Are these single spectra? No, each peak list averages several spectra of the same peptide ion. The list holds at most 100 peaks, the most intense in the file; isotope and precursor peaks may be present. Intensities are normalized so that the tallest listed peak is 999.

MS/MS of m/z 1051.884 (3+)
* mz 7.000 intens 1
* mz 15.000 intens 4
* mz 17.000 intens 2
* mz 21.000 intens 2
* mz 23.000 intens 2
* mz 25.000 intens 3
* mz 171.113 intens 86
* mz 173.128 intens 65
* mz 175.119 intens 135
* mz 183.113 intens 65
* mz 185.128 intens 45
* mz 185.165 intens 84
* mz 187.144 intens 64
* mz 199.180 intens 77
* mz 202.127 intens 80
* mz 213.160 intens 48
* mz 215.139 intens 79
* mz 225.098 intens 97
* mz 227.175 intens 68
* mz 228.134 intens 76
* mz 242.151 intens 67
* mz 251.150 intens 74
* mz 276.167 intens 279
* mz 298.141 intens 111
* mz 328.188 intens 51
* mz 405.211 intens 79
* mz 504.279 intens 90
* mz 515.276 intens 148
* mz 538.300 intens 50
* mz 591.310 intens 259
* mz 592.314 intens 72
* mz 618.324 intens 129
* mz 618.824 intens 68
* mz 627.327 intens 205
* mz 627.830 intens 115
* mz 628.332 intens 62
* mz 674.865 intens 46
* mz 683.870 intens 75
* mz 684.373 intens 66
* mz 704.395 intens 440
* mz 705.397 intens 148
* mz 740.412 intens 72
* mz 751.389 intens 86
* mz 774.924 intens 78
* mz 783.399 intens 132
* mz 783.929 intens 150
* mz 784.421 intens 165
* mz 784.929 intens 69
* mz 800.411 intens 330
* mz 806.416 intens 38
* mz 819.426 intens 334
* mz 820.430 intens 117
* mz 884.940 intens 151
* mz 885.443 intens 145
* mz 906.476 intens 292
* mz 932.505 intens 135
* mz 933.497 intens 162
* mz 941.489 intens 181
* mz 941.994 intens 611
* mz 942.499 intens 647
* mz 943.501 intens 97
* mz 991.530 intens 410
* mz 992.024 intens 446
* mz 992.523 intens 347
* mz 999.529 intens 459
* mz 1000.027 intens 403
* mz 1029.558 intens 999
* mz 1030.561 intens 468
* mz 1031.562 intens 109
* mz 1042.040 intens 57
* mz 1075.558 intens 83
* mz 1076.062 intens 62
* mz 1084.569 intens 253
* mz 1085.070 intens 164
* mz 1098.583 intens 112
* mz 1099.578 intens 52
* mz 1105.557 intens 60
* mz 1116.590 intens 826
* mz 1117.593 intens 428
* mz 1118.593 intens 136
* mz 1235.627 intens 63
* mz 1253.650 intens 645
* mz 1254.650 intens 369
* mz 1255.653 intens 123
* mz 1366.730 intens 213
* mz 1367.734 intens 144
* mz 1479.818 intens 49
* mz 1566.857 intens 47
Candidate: DIVGKRDLWVASSC[+57.0215]SLLHSPIDLSVETR, probability 99%
PTMs: carbamidomethylation on C14
Chemical formula: C137H225N39O44S
Cleavages seen: 15 of 27
Protein match: 5-methyltetrahydropteroyltriglutamate--homocysteine methyltransferase (metE, P25665)
Location: 310-337
Taxon: Escherichia coli
Residues whose order the peaks leave open: D1-V3, G4-C14
Ion assignments: 1029.558: y9 | 1116.590: y10 | 942.499: b17-H2O 2+ isotope | 1253.650: y11 | 941.994: b17-H2O 2+ | 1030.561: y9 isotope | 704.395: y6 | 1117.593: y10 isotope | 1254.650: y11 isotope | 819.426: y7 | 276.167: y2 | 591.310: y5 | 1366.730: y12 | 627.327: y11 2+ | 784.421: y14 2+ isotope | 783.929: y14 2+ | 705.397: y6 isotope | 1367.734: y12 isotope | 1118.593: y10 2nd isotope | 175.119: y1 | 932.505: y8 | 618.324: y11-H2O 2+ | 1255.653: y11 2nd isotope | 820.430: y7 isotope | 627.830: y11 2+ isotope | 1098.583: y10-H2O | 1031.562: y9 2nd isotope | 225.098: int(HS) | 504.279: y4 | 171.113: int(VA) | 185.165: int(IV-CO) | 405.211: y3 | 774.924: y14-H2O 2+ | 199.180: int(LL-CO) | 683.870: y12 2+ | 251.150: int(LH) | 740.412: y13 2+ | 592.314: y5 isotope | 784.929: y14 2+ 2nd isotope | 618.824: y11-H2O 2+ isotope | 227.175: int(LL) | 684.373: y12 2+ isotope | 1235.627: y11-H2O | 628.332: y11 2+ 2nd isotope | 1099.578: y10-H2O isotope | 328.188: b3 | 1479.818: y13 | 213.160: int(IV) | 1566.857: y14 | 674.865: y12-H2O 2+

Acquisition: Sample origin: Escherichia coli. MS/MS fragmentation: HCD.